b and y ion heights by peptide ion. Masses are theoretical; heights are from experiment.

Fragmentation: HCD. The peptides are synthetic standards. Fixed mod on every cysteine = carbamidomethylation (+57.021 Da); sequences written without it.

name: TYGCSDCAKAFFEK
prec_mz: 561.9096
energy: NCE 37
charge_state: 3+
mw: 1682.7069
 mass/charge    Abundance        label
     147.113          999           y1
     265.118          296           b2
     276.155          259           y2
     322.140           74           b3
     423.224          370           y3
     500.750          111        y8 2+
     558.263           74        y9 2+
     570.292          296           y4
     601.779          185       y10 2+
     641.329          370           y5
     681.794          111       y11 2+
     710.305          259       y12 2+
     769.424          259           y6
     840.461          185           y7
    1000.492          111           y8
    1115.519          111           y9
    1202.551          222          y10

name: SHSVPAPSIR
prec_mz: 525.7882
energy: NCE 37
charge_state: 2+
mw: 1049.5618
 mass/charge    Abundance        label
     175.119          110           y1
     225.098          789           b2
     288.203           20           y2
     312.130          320           b3
     411.199           20           b4
     472.288           70           y4
     482.272           20        y9 2+
     543.325           30           y5
     640.378          999           y6
     739.446          190           y7
     826.478          519           y8

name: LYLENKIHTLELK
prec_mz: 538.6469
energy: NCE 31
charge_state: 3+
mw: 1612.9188
 mass/charge    Abundance        label
     147.113          150           y1
     260.197          270           y2
     277.155          360           b2
     389.239           40           y3
     427.261           20        y7 2+
     502.324           40           y4
     548.330          200        y9 2+
     603.371          130           y5
     612.851          230       y10 2+
     613.351          190       b10 2+
     669.393          999       y11 2+
     740.430          200           y6
     750.925          300       y12 2+
     761.419           40           b6
     853.514          120           y7
    1095.652           50           y9
    1224.695           30          y10
    1225.694           30          b10

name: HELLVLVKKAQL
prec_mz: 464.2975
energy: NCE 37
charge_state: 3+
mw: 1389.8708
 mass/charge    Abundance        label
     132.102          130           y1
     260.160           30           y2
     267.109          549           b2
     331.198           20           y3
     343.732           40        y6 2+
     380.193          699           b3
     400.274           40        y7 2+
     449.808           10        y8 2+
     459.293          230           y4
     493.277          999           b4
     530.847           20        b9 2+
     566.366           30       b10 2+
     587.388          350           y5
     592.345          649           b5
     686.456          200           y6
     705.429          180           b6
     799.540           70           y7
     804.498           40           b7
     898.608           20           y8

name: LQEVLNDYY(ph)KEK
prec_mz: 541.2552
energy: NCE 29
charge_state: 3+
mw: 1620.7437
 mass/charge    Abundance        label
     147.113          370           y1
     242.150          719           b2
     371.193          150           b3
     404.250           80           y3
     405.675          150        y5 2+
     463.189           90        y6 2+
     520.210          460        y7 2+
     576.752          999        y8 2+
     626.286          490        y9 2+
     647.280          340           y4
     690.808          829       y10 2+
     754.837           80       y11 2+
     810.343          340           y5
     925.370          430           y6
    1039.413          639           y7
    1152.497          220           y8

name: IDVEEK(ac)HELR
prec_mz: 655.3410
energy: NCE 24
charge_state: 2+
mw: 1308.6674
 mass/charge    Abundance        label
     175.119          110           y1
     229.118          180           b2
     288.203          170           y2
     328.187           80           b3
     417.246           80           y3
     427.230           30        y6 2+
     457.229           70           b4
     491.751          150        y7 2+
     541.285          999        y8 2+
     554.305          250           y4
     598.799          490        y9 2+
     724.410          150           y5
     756.377           30           b6
     853.453          240           y6
     893.436           70           b7
     982.495          290           y7
    1081.564          120           y8
    1135.563           40           b9
    1196.591           80           y9

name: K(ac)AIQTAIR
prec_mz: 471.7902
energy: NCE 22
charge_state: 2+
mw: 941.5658
 mass/charge    Abundance        label
     175.119          130           y1
     242.150          659           b2
     288.203           60           y2
     351.219           40        y6 2+
     355.234          350           b3
     359.240           90           y3
     460.288          300           y4
     483.293           90           b4
     584.340           40           b5
     588.346          609           y5
     655.377           30           b6
     701.430          999           y6
     768.461           60           b7
     772.468          300           y7

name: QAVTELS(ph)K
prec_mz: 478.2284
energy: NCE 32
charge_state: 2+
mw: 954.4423
 mass/charge    Abundance        label
     147.113          589           y1
     200.103          679           b2
     299.171          360           b3
     314.111          220           y2
     414.199           60        y7 2+
     427.195          120           y3
     556.238           90           y4
     657.286          999           y5
     756.354          290           y6
     827.391          130           y7